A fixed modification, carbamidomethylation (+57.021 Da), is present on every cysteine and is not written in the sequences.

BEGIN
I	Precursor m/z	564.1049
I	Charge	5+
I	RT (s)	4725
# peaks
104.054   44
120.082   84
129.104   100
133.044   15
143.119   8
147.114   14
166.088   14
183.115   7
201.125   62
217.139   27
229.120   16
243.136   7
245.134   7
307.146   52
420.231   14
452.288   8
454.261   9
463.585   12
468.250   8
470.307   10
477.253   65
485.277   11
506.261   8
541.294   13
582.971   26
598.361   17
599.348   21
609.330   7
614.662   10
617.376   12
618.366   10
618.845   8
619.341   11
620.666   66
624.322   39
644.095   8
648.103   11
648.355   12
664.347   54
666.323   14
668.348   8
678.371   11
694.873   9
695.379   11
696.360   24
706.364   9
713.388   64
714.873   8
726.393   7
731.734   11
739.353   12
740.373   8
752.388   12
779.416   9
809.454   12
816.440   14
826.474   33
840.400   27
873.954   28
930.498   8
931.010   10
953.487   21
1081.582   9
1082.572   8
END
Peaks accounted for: y(1) 147.114, y(2) 307.146, y(3) 420.231, y(4) 477.253, y(5) 624.322, y(6) 739.353, y(7) 840.400, y(8) 953.487, y(9) 1081.582, y(9)++ 541.294, y(12)++ 694.873, y(12)+++ 463.585, y(13)++ 752.388, y(14)++ 816.440, y(15)++ 873.954, y(15)+++ 582.971, y(16)++ 930.498, y(16)+++ 620.666, y(17)+++ 664.347, b(2) 229.120, b(4) 470.307, b(5) 599.348, b(6) 713.388, b(7) 826.474, b(12)++ 714.873, b(19)+++ 731.734, y(1)-H2O 129.104, b(4)-H2O 452.288, b(6)-H2O 695.379, b(6)-NH3 696.360, b(7)-NH3 809.454, b(11)-H2O++ 648.355, b(12)-NH3++ 706.364, a(2) 201.125, int. LM-CO 217.139, int. LE 243.136, int. LM 245.134, int. KLEN 485.277, imm(M) 104.054, imm(F) 120.082, imm(C(cam)) 133.044
Likeliest peptide: DLKLENLMLDKDGHIKITDFGLCK, about even; or DIKLENLMLDKDGHIKITDFGLCK, about even
The sequence fits with Ile and with Leu.
Observed mass: 2815.488 Da

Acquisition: Biological source: Homo sapiens. Experimental condition: extract: whole proteome; method: triplex SILAC (light/medium/heavy), basic reversed-phase fractionation, Q Exactive; silac mix: light lenalidomide 1 uM, medium lenalidomide 10 uM, heavy DMSO; fraction: 01. Peptides were produced with trypsin as the protease. Ions fragmented via HCD.